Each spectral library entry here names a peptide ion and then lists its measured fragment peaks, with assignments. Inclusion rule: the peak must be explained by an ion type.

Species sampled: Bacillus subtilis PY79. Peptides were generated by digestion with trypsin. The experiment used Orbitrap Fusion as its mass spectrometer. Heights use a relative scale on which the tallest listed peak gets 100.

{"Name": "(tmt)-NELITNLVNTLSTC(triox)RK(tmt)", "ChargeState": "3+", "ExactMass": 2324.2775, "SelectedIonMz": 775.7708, "ions": [[216.098, 5, "TN internal"], [230.171, 32, "tag ion"], [258.179, 3, "y(2)-NH3++"], [344.213, 4, "b(1)"], [376.277, 35, "y(1)"], [392.714, 6, "y(4)++"], [445.263, 4, "a(2)"], [473.257, 19, "b(2)"], [515.351, 8, "y(2)-NH3"], [532.379, 100, "y(2)"], [558.346, 4, "a(3)"], [586.342, 40, "b(3)"], [683.374, 30, "y(3)"], [699.426, 31, "b(4)"], [782.463, 10, "b(5)-H2O"], [784.419, 4, "y(4)"], [800.474, 16, "b(5)"], [871.454, 31, "y(5)"], [886.523, 4, "a(6)"], [896.504, 7, "b(6)-H2O"], [914.518, 45, "b(6)"], [999.606, 3, "a(7)"], [1027.602, 24, "b(7)"], [1126.670, 10, "b(8)"], [1199.635, 7, "y(8)"]]}
Confidence: fairly confident, 90%

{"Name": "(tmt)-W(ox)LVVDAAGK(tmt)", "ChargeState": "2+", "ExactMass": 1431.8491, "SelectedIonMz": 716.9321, "ions": [[230.171, 100, "tag ion"], [376.277, 30, "y(1)"], [404.251, 9, "a(1)"], [432.246, 37, "b(1)"], [433.299, 14, "y(2)"], [504.336, 12, "y(3)"], [517.335, 6, "a(2)"], [545.331, 45, "b(2)"], [575.374, 37, "y(4)"], [616.404, 8, "a(3)"], [644.399, 35, "b(3)"], [690.401, 19, "y(5)"], [743.468, 10, "b(4)"], [789.469, 42, "y(6)"], [858.494, 35, "b(5)"], [888.537, 24, "y(7)"], [929.533, 10, "b(6)"], [1001.619, 17, "y(8)"], [1432.860, 89, "parent"]]}
Confidence: fairly confident, 90%